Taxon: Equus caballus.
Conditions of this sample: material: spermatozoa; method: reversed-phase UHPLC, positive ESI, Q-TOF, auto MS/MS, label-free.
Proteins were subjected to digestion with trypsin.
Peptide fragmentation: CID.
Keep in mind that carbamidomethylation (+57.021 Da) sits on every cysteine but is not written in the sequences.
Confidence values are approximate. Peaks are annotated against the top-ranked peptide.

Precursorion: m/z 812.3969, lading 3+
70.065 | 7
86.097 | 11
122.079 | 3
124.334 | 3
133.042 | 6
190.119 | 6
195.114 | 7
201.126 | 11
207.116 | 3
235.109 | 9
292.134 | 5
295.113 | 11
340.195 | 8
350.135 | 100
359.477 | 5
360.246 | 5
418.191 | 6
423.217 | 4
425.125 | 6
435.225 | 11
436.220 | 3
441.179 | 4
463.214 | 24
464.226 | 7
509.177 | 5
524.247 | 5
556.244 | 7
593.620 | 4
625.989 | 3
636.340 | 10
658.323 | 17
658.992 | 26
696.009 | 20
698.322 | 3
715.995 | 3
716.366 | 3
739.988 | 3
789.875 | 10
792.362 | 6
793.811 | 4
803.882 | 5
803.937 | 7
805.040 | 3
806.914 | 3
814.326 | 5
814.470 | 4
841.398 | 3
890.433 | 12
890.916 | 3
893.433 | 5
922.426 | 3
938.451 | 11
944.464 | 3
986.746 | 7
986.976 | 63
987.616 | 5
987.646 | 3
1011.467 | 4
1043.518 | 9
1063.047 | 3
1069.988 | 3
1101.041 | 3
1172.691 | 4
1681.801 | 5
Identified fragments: 70.065 -> immonium P, 86.097 -> immonium L/I, 195.114 -> internal PP, 207.116 -> a(2), 235.109 -> b(2), 350.135 -> b(3), 435.225 -> a(4), 441.179 -> internal PPMD, 463.214 -> b(4), 464.226 -> y(8)-NH3²⁺, 698.322 -> internal PPMDEK, 841.398 -> y(14)²⁺, 938.451 -> y(16)²⁺, 944.464 -> y(8), 986.976 -> y(17)²⁺, 1043.518 -> y(18)²⁺, 1101.041 -> y(19)²⁺, 1681.801 -> y(14)
Putative peptide: SFDIPPPPMDEKHPYYSSISK
Probability: 0.90
Mods: none
Elemental formula: C112H163N25O34S
Calculated monoisotopic mass: 2434.1515 Da
Mass error: +7.1 ppm
Bonds covered: 6 of 20
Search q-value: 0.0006
Source protein: Phosphoglycerate mutase (PGAM2, A0A9L0TKB5)
Protein positions: 118-138
Species: Equus caballus
Measured neutral mass: 2434.169 Da
Order taken from the database: S1-F2, P8-H13, P14-K21